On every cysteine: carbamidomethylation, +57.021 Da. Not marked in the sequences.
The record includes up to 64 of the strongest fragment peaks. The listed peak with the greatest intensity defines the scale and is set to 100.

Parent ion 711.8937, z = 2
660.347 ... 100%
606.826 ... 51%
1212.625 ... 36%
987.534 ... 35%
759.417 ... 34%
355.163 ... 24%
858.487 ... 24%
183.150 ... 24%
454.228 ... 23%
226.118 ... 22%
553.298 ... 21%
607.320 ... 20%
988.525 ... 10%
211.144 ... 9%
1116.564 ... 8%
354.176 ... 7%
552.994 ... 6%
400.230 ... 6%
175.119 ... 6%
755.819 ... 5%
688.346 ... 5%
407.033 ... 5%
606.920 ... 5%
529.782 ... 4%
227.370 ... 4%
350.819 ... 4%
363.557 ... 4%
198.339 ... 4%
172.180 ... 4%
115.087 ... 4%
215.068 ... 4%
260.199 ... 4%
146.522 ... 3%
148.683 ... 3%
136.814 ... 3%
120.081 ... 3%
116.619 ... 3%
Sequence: PIPQQ[Deamidated]VVPYPQR
How sure: confident
PTMs: deamidation on Q5
Monoisotopic mass: 1421.7667 Da
Error: +4.3 ppm
Explained intensity: 77%
Backbone bonds with an ion: 7 of 11
Taxon: Homo sapiens
Neutral mass: 1421.773 Da
Stretches of unproven order: P1-I2, P3-Q4, P8-Y9, P10-Q11
Ions assigned:
| m/z | ion |
|---|---|
| 175.119 | y1 |
| 400.230 | y3 |
| 660.347 | y5 |
| 759.417 | y6 |
| 858.487 | y7 |
| 987.534 | y8 |
| 1212.625 | y10 |
| 606.826 | y10++ |
| 211.144 | b2 |
| 183.150 | a2 |
| 226.118 | int. PQ |
| 355.163 | int. PQQ[Deamidated] |
| 454.228 | int. PQQ[Deamidated]V |
| 553.298 | int. PQQ[Deamidated]VV |

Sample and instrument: This one is from Homo sapiens. Dissociation method: HCD.